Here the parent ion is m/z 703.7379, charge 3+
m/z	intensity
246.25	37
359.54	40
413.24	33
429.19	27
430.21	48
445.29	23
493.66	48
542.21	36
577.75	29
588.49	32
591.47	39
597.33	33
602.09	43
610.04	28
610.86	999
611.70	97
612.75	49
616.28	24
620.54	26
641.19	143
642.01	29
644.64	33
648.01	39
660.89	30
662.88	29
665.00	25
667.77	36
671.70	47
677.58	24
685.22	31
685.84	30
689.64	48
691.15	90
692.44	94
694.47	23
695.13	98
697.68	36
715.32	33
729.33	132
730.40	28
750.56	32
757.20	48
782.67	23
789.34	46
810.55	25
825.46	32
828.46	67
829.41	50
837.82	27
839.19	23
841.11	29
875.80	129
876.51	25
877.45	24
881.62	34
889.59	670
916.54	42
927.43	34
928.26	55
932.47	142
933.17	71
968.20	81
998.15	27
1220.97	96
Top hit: [TMT6plex]-SLADIC[Carbamidomethyl]PPVVLDQLLAR 99%
Modifications: a TMT 6/10/11-plex tag on the N-terminus and carbamidomethylation on C6
Monoisotopic mass: 2108.1867 Da
Share of listed intensity explained: 60%
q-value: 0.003
Protein match: Uncharacterized protein (PAPYR_7483, A0ABQ8UD57)
Position in protein: 126-142
Protein's organism: Paratrimastix pyriformis
Observed mass: 2108.192 Da
Peptide ends: one end was not made by the enzyme
Annotation: {"y11²⁺": 610.86, "b6": 889.59, "b10²⁺": 641.19, "b15²⁺": 932.47, "b5": 729.33, "b14²⁺": 875.80, "y11": 1220.97, "y12²⁺": 691.15, "b16²⁺": 968.20, "y7": 828.46, "b2": 430.21, "y2": 246.25, "y8": 927.43, "y6": 715.32, "b5 iso1": 730.40, "b4": 616.28}

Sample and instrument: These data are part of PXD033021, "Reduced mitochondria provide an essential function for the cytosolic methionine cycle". Organism(s): Paratrimastix pyriformis. Sample conditions: material: cells; tmt channels: differential centrifugation subcellular fractions (LOPIT). Digestion of the proteins employed trypsin. Which instrument and fragmentation? Orbitrap Fusion and CID. Fragment m/z values are accurate only to about 0.5.